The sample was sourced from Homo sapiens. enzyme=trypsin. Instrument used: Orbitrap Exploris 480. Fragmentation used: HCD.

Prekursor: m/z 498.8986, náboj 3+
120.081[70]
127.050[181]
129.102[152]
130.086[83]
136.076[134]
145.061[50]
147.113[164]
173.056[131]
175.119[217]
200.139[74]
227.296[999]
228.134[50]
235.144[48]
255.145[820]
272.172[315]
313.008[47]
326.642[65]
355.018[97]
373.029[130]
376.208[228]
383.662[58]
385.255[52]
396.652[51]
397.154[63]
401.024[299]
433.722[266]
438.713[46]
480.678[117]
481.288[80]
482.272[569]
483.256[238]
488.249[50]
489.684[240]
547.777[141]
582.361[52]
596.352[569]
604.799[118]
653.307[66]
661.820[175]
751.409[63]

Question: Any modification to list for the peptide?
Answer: No reportable modification.

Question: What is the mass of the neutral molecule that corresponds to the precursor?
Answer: 1493.674 Da, found by subtracting 1.00728 from the m/z and multiplying the difference by 3.

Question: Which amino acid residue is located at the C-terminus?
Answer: Lysine, K.

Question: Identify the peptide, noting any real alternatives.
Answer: GDNNEVDDRGLYK (confidence 0.99)

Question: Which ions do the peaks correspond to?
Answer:
433.722,y7^2+
483.256,y8^2+
376.208,y6^2+
661.820,y11^2+
147.113,y1
129.102,y1-H2O
547.777,y9^2+
136.076,immonium Y
173.056,b2
604.799,y10^2+
130.086,y1-NH3
653.307,y11-NH3^2+
751.409,y6
145.061,a2